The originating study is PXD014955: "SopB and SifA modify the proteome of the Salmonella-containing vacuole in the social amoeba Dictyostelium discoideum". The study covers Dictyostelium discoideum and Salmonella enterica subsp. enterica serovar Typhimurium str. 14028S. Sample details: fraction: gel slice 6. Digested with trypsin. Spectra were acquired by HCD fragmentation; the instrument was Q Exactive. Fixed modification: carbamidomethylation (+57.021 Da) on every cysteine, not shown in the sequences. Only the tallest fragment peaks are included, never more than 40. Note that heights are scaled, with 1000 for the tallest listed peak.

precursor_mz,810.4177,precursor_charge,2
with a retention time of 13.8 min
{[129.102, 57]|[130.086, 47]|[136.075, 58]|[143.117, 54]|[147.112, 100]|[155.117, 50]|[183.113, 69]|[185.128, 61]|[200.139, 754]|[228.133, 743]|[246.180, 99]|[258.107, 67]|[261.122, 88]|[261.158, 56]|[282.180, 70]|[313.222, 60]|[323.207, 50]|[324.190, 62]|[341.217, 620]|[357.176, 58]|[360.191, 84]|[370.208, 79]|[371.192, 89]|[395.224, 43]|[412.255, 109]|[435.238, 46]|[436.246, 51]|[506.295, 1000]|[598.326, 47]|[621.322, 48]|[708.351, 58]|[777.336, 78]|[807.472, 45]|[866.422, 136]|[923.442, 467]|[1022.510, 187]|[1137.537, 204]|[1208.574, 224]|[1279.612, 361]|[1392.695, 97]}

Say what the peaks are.
y1 +K 147.112; y2 +V 246.180; y4 +PY 506.295; y5 +D 621.322; y6 +S 708.351; y8 +GT 866.422; y9 +G 923.442; y10 +V 1022.510; y11 +D 1137.537; y12 +A 1208.574; y13 +A 1279.612; y14 +I 1392.695; b2 +NL 228.133; b3 +I 341.217; b4 +A 412.255; y1-H2O 129.102; y1-NH3 130.086; b3-H2O 323.207; b3-NH3 324.190; b4-NH3 395.224; a2 200.139; a3 313.222; int(IA) 185.128; int(AAD) 258.107; int(PY) 261.122; int(AADV) 357.176; int(PYV) 360.191; int(IAAD) 371.192; immonium Y 136.075

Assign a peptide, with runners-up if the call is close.
NLIAADVGGTSDPYVK
Chance of being right: 0.99

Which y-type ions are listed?
y1, y2, y4, y5, y6, y8, y9, y10, y11, y12, y13 and y14.

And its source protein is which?
C2 domain-containing protein (DDB_G0274273, Q86J14, Dictyostelium discoideum), residues 121 to 136.